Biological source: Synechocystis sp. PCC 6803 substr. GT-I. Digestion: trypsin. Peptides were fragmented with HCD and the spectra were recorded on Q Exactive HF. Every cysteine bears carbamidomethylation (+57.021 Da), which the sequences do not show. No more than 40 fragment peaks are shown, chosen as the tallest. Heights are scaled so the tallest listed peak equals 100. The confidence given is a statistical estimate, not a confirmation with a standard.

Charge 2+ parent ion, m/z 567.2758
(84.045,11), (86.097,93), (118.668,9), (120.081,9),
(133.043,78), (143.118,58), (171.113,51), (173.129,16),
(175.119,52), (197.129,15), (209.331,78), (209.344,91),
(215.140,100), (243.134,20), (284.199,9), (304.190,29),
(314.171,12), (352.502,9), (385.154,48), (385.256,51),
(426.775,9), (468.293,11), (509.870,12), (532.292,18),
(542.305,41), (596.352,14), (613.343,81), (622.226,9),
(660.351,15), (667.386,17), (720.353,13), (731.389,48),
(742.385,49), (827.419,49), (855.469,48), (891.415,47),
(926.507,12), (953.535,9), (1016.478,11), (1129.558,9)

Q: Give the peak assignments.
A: 175.119 y1+ +R, 385.256 y3+ +PL, 532.292 y4+ +M(+15.99), 660.351 y5+ +Q, 731.389 y6+ +A, 891.415 y7+ +C, 243.134 b2+ +EL, 468.293 y4-CH4SO+, 596.352 y5-CH4SO+, 667.386 y6-CH4SO+, 827.419 y7-CH4SO+, 385.154 b3-H2O+, 215.140 a2+, 84.045 E-H2O immonium, 86.097 L/I immonium, 133.043 C(cam) immonium

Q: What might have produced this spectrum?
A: ELCAQM(+15.99)PLR
Confidence: 99%